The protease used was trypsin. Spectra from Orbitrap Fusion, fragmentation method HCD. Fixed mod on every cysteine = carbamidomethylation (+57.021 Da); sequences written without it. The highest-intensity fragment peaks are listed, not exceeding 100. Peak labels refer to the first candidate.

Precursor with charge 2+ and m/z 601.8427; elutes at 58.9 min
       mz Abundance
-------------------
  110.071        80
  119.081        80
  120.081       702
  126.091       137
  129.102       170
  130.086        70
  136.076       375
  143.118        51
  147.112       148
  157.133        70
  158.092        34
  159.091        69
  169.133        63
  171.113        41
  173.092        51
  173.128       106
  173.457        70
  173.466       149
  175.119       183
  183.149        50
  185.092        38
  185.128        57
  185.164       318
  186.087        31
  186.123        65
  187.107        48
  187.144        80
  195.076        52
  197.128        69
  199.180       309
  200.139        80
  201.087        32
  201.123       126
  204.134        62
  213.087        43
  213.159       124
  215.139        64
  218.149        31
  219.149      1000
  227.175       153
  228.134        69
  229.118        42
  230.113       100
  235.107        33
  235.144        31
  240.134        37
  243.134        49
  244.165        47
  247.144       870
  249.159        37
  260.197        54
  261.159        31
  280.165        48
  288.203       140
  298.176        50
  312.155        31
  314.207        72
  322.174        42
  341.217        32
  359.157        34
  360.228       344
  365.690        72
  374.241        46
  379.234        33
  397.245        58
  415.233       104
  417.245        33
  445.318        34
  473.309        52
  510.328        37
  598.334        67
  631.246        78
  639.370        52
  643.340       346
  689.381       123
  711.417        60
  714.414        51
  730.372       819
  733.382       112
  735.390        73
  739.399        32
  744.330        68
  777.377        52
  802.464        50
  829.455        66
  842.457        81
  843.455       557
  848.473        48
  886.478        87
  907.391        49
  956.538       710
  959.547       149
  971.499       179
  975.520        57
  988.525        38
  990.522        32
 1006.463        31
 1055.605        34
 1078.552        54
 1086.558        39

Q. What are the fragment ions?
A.
y1 +R: 175.119
y2 +L: 288.203
y3 +E: 417.245
y5 +PE: 643.340
y5++: 322.174
y6 +S: 730.372
y6++: 365.690
y7 +I: 843.455
y8 +L: 956.538
y9 +V: 1055.605
b2 +FV: 247.144
b3 +L: 360.228
b4 +I: 473.309
y1-NH3: 158.092
a2: 219.149
a4: 445.318
IS-CO internal: 173.128
SP internal: 185.092
VL-CO internal: 185.164
LI-CO internal: 199.180
IS internal: 201.123
VL internal: 213.159
EL-CO internal: 215.139
LI internal: 227.175
EL internal: 243.134
ISP-H2O internal: 280.165
ISP internal: 298.176
LIS internal: 314.207
Imm-F: 120.081

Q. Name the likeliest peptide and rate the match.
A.
* FVLISPEELR, probability 99%

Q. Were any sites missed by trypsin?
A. No.

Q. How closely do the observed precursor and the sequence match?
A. The error is +0.1 ppm, given a calculated m/z of 601.8426.